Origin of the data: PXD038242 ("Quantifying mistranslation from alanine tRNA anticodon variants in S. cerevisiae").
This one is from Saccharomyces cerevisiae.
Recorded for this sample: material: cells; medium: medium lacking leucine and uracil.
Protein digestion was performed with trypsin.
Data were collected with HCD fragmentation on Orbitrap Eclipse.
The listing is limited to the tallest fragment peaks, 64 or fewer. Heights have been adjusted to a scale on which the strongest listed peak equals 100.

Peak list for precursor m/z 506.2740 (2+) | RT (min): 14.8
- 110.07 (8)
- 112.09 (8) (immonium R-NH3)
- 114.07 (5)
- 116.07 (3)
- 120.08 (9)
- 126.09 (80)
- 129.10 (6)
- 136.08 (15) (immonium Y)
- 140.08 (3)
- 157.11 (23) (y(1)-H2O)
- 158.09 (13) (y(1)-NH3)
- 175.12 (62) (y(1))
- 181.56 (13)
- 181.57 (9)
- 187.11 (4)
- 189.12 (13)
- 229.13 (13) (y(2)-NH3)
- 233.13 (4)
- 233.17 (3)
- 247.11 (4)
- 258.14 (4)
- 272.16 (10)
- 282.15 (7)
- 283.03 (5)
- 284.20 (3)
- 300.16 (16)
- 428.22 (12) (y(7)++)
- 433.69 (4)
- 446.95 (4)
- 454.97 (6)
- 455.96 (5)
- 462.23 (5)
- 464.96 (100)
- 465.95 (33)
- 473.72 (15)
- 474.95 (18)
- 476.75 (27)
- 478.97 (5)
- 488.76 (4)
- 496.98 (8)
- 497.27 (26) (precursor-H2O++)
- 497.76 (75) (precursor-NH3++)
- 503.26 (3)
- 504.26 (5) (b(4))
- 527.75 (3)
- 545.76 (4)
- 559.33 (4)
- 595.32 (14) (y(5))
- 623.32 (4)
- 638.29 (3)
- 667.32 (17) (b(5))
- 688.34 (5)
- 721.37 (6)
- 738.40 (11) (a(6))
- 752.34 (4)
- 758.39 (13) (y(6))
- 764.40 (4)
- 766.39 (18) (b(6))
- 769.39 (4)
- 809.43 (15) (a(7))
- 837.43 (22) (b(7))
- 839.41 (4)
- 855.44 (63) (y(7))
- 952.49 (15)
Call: RPYSYVAR
Probability: 99%
Next best: -
Modified residues: none | Formula: C46H70N14O12 | Monoisotopic mass: 1010.5298 Da | Precursor error: +3.6 ppm | Backbone bonds with an ion: 7 of 7 | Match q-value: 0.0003 | From protein: Methylenetetrahydrofolate reductase 2 (MET13, P53128) | Residues: 337-344 | Protein's organism: Saccharomyces cerevisiae | Measured neutral mass: 1010.533 Da